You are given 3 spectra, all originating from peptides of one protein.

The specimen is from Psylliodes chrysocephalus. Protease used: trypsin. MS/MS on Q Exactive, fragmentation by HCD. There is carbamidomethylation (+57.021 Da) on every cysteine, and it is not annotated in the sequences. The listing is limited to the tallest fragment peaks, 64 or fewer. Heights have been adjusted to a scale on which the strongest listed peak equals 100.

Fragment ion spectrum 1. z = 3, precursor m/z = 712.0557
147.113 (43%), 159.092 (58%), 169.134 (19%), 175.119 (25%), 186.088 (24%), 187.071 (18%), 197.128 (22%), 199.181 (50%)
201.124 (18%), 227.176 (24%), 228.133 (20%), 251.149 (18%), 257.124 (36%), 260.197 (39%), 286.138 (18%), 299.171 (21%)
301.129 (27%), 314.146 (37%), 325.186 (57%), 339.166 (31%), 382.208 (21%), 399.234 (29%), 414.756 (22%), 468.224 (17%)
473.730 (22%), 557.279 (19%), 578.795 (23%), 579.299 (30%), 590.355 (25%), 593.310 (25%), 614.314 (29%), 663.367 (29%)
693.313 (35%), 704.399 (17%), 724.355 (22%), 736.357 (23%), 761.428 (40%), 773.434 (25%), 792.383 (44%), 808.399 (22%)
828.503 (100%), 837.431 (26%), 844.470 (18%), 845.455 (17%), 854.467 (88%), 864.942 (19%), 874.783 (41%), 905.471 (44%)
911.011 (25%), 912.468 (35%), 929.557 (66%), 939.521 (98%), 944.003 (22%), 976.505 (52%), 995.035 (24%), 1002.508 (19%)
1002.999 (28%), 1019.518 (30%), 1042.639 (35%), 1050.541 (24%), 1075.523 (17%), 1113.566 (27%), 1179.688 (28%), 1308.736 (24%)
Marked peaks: 147.113 -> y1, 260.197 -> y2, 828.503 -> y7, 414.756 -> y7^2+, 929.557 -> y8, 1042.639 -> y9, 1179.688 -> y10, 590.355 -> y10^2+, 1308.736 -> y11, 704.399 -> y12^2+, 761.428 -> y13^2+, 854.467 -> y14^2+, 911.011 -> y15^2+, 939.521 -> y16^2+, 257.124 -> b3, 314.146 -> b4, 845.455 -> y14-H2O^2+, 995.035 -> y17-NH3^2+, 169.134 -> PV-CO internal, 186.088 -> QG internal, 197.128 -> PV internal, 199.181 -> LL-CO internal, 227.176 -> LL internal, 228.133 -> VQ internal, 251.149 -> HL internal, 299.171 -> QGL internal, 301.129 -> WN internal, 325.186 -> PVQ internal, 159.092 -> W immonium
Rank 1: GAQGLWNVEHLTPVQMLLK (very high)

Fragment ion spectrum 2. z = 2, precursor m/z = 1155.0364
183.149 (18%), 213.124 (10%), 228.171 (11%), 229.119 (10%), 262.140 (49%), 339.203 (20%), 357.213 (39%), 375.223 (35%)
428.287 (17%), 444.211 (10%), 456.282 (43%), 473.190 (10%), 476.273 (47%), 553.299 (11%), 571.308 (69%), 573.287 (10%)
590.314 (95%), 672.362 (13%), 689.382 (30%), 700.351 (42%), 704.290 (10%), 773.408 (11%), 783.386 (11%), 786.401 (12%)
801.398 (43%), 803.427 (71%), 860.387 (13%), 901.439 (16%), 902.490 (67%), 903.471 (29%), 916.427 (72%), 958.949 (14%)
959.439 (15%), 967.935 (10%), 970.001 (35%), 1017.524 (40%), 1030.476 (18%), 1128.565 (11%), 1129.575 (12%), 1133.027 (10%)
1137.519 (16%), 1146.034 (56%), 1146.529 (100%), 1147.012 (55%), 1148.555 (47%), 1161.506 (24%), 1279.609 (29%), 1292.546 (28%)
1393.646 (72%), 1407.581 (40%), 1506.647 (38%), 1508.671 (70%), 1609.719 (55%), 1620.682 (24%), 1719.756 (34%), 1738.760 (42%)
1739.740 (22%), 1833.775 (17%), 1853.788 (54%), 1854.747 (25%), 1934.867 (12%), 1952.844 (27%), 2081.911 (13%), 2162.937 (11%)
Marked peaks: 262.140 -> y2, 375.223 -> y3, 476.273 -> y4, 590.314 -> y5, 689.382 -> y6, 803.427 -> y7, 902.490 -> y8, 1017.524 -> y9, 1148.555 -> y10, 1279.609 -> y11, 1393.646 -> y12, 1508.671 -> y13, 1609.719 -> y14, 1738.760 -> y15, 1853.788 -> y16, 1952.844 -> y17, 2081.911 -> y18, 228.171 -> b2, 357.213 -> b3, 456.282 -> b4, 571.308 -> b5, 700.351 -> b6, 801.398 -> b7, 916.427 -> b8, 1030.476 -> b9, 1161.506 -> b10, 1292.546 -> b11, 1407.581 -> b12, 704.290 -> b12^2+, 1506.647 -> b13, 1620.682 -> b14, 1719.756 -> b15, 860.387 -> b15^2+, 1833.775 -> b16, 1934.867 -> b17, 967.935 -> b17^2+, 2162.937 -> b19, 573.287 -> y5-NH3, 672.362 -> y6-NH3, 786.401 -> y7-NH3, 339.203 -> b3-H2O, 553.299 -> b5-H2O, 783.386 -> b7-H2O, 428.287 -> a4, 773.408 -> a7, 1146.034 -> p-H2O^2+, 1146.529 -> p-NH3^2+, 229.119 -> VE internal, 444.211 -> NTLD internal, 473.190 -> EVDE internal
Rank 1: KVEVDETN[+0.9840]NMMDVNVNTLDK (very high)

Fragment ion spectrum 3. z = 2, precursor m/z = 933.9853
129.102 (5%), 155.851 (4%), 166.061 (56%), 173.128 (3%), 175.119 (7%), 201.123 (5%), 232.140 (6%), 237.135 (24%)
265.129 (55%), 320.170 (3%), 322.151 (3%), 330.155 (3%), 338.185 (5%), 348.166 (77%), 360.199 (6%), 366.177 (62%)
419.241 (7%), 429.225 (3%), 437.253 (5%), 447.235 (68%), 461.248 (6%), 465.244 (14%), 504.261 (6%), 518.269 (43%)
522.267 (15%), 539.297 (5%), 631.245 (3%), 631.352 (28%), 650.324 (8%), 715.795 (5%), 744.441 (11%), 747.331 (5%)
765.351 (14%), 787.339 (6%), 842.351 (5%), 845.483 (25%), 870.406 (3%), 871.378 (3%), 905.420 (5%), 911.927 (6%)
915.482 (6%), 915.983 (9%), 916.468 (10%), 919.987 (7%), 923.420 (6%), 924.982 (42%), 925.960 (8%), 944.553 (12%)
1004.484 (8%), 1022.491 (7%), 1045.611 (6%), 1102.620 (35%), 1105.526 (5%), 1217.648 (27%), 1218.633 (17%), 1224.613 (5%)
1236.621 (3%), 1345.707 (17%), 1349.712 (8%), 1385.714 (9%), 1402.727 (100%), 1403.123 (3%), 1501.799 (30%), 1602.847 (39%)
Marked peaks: 175.119 -> y1, 232.140 -> y2, 360.199 -> y3, 461.248 -> y4, 518.269 -> y5, 631.352 -> y6, 744.441 -> y7, 845.483 -> y8, 944.553 -> y9, 1102.620 -> y11, 1217.648 -> y12, 1345.707 -> y13, 1402.727 -> y14, 1501.799 -> y15, 1602.847 -> y16, 166.061 -> b1, 265.129 -> b2, 366.177 -> b3, 465.244 -> b4, 522.267 -> b5, 650.324 -> b6, 765.351 -> b7, 923.420 -> b9, 1022.491 -> b10, 1236.621 -> b12, 1349.712 -> b13, 1385.714 -> y14-NH3, 348.166 -> b3-H2O, 447.235 -> b4-H2O, 504.261 -> b5-H2O, 1004.484 -> b10-H2O, 1105.526 -> b11-H2O, 237.135 -> a2, 338.185 -> a3, 437.253 -> a4, 924.982 -> p-H2O^2+, 173.128 -> VT-CO internal, 201.123 -> VT internal
Rank 1: [+27.9949]-HVTVGQDGTVTIIGTQGR (high)

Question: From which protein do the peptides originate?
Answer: Uncharacterized protein (PSYICH_LOCUS1754, A0A9P0CJC7).

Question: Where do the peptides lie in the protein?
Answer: HVTVGQDGTVTIIGTQGR (23-40), KVEVDETNNMMDVNVNTLDK (67-86), GAQGLWNVEHLTPVQMLLK (227-245).

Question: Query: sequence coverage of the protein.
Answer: Coverage = 57/466 residues = 12%.